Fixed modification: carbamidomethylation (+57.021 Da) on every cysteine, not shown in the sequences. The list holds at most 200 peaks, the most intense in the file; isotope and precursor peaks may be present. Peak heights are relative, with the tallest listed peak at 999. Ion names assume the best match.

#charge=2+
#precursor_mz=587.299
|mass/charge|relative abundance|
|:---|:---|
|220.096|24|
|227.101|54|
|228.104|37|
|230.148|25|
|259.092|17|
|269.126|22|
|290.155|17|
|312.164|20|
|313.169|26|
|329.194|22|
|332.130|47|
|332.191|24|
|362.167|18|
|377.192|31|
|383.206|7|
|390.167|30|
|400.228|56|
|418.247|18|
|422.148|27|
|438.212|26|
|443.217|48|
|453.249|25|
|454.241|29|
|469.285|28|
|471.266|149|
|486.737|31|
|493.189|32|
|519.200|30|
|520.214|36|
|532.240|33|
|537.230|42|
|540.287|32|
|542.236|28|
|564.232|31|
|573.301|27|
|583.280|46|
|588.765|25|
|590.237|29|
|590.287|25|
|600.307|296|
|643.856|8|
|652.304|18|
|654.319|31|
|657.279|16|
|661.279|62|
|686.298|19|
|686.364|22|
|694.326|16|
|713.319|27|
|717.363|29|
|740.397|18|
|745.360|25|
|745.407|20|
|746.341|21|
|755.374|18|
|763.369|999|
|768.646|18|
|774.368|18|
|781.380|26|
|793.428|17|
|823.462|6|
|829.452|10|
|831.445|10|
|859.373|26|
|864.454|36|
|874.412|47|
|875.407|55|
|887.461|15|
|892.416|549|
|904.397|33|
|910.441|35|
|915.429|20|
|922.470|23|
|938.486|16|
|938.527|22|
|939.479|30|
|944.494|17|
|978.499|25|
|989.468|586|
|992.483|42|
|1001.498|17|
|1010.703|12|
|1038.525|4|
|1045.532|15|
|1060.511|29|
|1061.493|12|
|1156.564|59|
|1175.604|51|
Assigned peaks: none
Suggested sequence: unidentified

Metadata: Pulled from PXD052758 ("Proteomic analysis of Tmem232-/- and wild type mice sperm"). Species of origin: Mus musculus. Sample details: material: sperm from caudal epididymis; time: 8 weeks old; multiplexed genotypes: Tmem232 knockout and wild type. The peptides come from proteins digested with trypsin. MS instrument: timsTOF Pro. Where isotope peaks gave a fragment's charge, it was converted to its singly charged m/z.